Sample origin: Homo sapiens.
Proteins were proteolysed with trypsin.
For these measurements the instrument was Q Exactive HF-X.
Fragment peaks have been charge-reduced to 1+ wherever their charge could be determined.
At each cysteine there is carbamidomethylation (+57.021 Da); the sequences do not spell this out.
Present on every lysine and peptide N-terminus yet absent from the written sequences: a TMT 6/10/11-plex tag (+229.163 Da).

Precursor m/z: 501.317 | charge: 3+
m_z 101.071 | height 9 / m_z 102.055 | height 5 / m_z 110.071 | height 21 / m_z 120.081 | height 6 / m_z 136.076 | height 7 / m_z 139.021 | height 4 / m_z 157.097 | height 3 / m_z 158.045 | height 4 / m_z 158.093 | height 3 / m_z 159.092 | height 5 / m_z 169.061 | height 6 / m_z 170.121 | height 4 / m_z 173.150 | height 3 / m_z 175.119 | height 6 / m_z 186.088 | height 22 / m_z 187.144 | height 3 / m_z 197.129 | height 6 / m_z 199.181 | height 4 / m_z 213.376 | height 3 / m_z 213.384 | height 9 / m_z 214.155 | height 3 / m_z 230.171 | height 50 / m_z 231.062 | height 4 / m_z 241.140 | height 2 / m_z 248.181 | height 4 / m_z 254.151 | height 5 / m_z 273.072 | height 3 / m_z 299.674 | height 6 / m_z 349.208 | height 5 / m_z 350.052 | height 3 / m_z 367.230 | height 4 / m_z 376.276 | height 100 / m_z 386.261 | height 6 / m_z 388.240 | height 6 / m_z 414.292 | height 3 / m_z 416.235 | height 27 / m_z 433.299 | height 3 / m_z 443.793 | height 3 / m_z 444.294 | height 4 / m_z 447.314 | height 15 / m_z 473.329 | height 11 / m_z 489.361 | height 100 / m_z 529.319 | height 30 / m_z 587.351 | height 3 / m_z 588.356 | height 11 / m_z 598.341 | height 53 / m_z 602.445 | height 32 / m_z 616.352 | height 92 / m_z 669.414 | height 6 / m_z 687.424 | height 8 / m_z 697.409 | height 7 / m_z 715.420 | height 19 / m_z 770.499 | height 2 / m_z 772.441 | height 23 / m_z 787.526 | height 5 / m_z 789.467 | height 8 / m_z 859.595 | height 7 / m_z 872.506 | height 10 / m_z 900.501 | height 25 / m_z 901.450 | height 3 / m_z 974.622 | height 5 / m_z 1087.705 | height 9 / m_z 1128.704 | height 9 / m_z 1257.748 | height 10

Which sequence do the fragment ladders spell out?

The precursor is at m/z 501.317, its charge is 3+, and its neutral mass is 1500.929 Da.

y ladder, read from the C-terminal end, beginning with water plus a proton (19.018):
y1 376.276: +357.258 = K(+229.16)
y2 489.361: +113.085 = L/I
y3 602.445: +113.084 = L/I
y5 787.526: +185.081 = a gap that fits A + N, or G + Q (order open)
Intact peptide (MH+) less the final y ion: 714.41 = an unresolved gap

Here is the b series, read from the N-terminus and starting from a proton (1.007):
b? 416.235: +415.228 = a gap that fits W, or A + D, or E + G, after taking off the terminal +229.16 (order open)
b? 529.319: +113.084 = L/I
b? 616.352: +87.033 = S
b? 715.420: +99.068 = V
b? 772.441: +57.021 = G
b? 900.501: +128.060 = Q
From: last b ion; to: whole peptide (MH+ - H2O); difference: 583.42 = an unresolved gap

Combined: [415.228]LSVGQLLK. These steps give only the mass of each gap. Leu and Ile weigh the same, so both are written L.

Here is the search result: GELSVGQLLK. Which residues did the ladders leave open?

415.228: (+229.16)-GE, 415.227 by calculation
Calculated mass 1500.928 Da; observed 1500.929 Da.

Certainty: confident, 99%
Fragment ions: 101.071 -> immonium Q | 102.055 -> immonium E | 157.097 -> internal VG | 158.093 -> internal GQ-CO | 186.088 -> internal GQ | 230.171 -> whole tag | 376.276 -> y1 | 388.240 -> a2 | 416.235 -> b2 | 489.361 -> y2 | 529.319 -> b3 | 588.356 -> a4 | 598.341 -> b4-H2O | 602.445 -> y3 | 616.352 -> b4 | 687.424 -> a5 | 697.409 -> b5-H2O | 715.420 -> b5 | 770.499 -> y5-NH3 | 772.441 -> b6 | 787.526 -> y5 | 872.506 -> a7 | 900.501 -> b7